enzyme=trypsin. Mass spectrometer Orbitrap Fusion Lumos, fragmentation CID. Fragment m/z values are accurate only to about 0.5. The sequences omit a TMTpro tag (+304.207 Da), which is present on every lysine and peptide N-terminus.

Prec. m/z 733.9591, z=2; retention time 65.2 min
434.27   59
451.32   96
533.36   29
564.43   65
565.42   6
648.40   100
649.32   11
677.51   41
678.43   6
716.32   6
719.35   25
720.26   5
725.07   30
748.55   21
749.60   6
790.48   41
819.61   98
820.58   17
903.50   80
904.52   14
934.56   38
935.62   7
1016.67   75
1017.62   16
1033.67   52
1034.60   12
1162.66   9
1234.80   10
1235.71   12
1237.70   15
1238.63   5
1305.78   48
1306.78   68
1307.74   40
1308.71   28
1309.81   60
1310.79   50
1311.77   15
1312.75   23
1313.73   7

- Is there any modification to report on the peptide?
  No, none to report.

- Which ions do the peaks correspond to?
  * 451.32 = y1+
* 564.43 = y2+
* 677.51 = y3+
* 748.55 = y4+
* 819.61 = y5+
* 934.56 = y6+
* 1033.67 = y7+
* 434.27 = b1+
* 533.36 = b2+
* 648.40 = b3+
* 719.35 = b4+
* 790.48 = b5+
* 903.50 = b6+
* 1016.67 = b7+
* 725.07 = p-H2O++
* 565.42 = y2+ M+1
* 649.32 = b3+ M+1
* 678.43 = y3+ M+1
* 720.26 = b4+ M+1
* 749.60 = y4+ M+1
* 820.58 = y5+ M+1
* 904.52 = b6+ M+1
* 935.62 = y6+ M+1
* 1017.62 = b7+ M+1
* 1034.60 = y7+ M+1

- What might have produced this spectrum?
  EVDAALLK
ID confidence: 0.99